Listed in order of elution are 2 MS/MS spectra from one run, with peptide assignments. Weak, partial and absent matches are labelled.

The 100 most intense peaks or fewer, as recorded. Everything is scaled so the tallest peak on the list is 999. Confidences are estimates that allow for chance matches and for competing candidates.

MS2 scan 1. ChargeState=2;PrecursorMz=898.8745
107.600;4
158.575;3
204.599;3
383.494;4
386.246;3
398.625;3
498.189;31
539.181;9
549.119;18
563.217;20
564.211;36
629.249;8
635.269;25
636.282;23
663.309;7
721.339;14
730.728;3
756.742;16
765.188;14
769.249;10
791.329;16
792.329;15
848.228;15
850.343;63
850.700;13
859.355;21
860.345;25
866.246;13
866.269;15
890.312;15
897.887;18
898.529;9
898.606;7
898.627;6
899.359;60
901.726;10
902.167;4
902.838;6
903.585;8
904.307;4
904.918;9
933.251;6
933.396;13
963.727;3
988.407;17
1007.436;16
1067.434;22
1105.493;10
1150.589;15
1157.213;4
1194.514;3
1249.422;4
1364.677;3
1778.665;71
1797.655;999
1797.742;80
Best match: DSMSAAEVGT(ph)GQYATTK (prob. 0.20); or DSMSAAEVGTGQY(ph)ATTK (prob. 0.15); or DSMSAAEVGTGQYAT(ph)TK (prob. 0.10); or DSMSAAEVGTGQYATT(ph)K (prob. 0.10); or another sequence or form (prob. 0.45)
Explained peaks (top candidate):
1105.493 y10
563.217 b6
791.329 b8
988.407 b11-H3PO4
792.329 b8 isotope

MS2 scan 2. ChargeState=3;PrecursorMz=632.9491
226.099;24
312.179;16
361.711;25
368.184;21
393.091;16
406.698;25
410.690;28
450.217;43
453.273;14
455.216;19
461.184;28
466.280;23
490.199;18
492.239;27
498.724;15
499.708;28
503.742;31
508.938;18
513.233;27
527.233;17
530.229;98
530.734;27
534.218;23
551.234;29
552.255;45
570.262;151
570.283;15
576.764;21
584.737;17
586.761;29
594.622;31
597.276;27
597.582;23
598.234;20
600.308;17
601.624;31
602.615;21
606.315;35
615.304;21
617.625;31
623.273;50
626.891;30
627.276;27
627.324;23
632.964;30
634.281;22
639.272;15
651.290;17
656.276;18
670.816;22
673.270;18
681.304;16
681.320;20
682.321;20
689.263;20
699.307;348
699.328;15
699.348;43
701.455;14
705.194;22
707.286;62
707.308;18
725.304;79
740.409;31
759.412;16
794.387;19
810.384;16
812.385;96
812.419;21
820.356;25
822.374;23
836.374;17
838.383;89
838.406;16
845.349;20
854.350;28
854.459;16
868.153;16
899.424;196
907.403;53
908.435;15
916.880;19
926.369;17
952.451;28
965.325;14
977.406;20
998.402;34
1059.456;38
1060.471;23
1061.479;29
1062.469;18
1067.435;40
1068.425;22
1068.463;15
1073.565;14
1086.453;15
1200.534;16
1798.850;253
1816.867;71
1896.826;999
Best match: RLS(ph)NSSLC(cam)SIEEEHR (prob. 0.90); or RLSNS(ph)SLC(cam)SIEEEHR (prob. 0.05)
PTMs: phosphorylation on S3 and carbamidomethylation on C8
Precursor mass error: +3.0 ppm
Bond coverage: 8 of 14
Residues whose order the peaks leave open: R1-N4, H14-R15
Explained peaks (top candidate):
312.179 y2
570.262 y4
699.307 y5
812.385 y6
406.698 y6++
899.424 y7
450.217 y7++
1059.456 y8
530.229 y8++
586.761 y9++
551.234 b4
725.304 b6
838.383 b7
998.402 b8
499.708 b8++
552.255 y4-H2O
681.304 y5-H2O
794.387 y6-H2O
534.218 b4-NH3
627.324 b6-H3PO4
707.286 b6-H2O
740.409 b7-H3PO4
820.356 b7-H2O
410.690 b7-H2O++
1067.435 b9-H2O
1068.425 b9-NH3
615.304 b11-H3PO4++
810.384 a7
627.276 precursor-NH3+++
1896.826 precursor
490.199 C(cam)SIE internal
530.734 y8++ isotope

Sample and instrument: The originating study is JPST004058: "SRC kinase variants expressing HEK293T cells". Sample organism: Homo sapiens. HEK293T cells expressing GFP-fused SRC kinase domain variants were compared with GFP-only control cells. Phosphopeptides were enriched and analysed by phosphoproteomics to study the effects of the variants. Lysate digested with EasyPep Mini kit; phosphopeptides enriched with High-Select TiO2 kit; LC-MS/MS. Sample details: strain: HEK293T; material: cell lysate; extract: TiO2 phosphopeptide enrichment. The protease used was trypsin.